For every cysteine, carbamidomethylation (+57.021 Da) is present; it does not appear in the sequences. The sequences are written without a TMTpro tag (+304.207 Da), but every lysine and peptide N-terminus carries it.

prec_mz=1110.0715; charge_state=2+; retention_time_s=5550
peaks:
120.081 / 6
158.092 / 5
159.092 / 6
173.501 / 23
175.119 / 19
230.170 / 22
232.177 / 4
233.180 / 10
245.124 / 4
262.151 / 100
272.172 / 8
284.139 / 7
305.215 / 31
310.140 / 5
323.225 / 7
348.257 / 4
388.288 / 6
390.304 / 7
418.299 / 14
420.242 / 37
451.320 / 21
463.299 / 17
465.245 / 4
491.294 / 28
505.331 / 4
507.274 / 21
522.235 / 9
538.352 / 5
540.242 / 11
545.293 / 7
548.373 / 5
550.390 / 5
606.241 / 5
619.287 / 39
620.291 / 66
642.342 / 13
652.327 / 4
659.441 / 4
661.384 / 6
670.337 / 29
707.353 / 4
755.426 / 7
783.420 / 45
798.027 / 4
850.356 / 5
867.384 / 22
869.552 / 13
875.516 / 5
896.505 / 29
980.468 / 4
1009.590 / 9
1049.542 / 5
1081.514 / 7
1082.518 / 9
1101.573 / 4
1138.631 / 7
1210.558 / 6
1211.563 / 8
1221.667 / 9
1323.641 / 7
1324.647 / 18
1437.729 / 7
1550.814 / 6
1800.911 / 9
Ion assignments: y1 (175.119); y2 (262.151); y4 (540.242); y7 (867.384); y8 (980.468); y9 (1081.514); y10 (1210.558); y11 (1323.641); b1 (420.242); b2 (507.274); b3 (670.337); b4 (783.420); b5 (896.505); b6 (1009.590); b7 (1138.631); y1-NH3 (158.092); y2-NH3 (245.124); y4-H2O (522.235); y7-NH3 (850.356); b3-H2O (652.327); b8-H2O (1221.667); a3 (642.342); a4 (755.426); internal PTEYD (606.241); cleaved tag (305.215); y9 13C (1082.518); y10 13C (1211.563)
Likeliest peptide: DSYLILETLPTEYDSR, 99%
Modifications: only the fixed ones
Precursor mass error: -2.0 ppm
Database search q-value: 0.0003
Protein match: 26S proteasome regulatory subunit 6A (Psmc3, Q63569)

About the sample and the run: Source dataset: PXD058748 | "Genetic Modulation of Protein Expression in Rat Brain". Taxonomy: Rattus norvegicus. Sample details: material: whole brain. Protease used: trypsin. Spectra were recorded on Orbitrap Fusion using HCD fragmentation.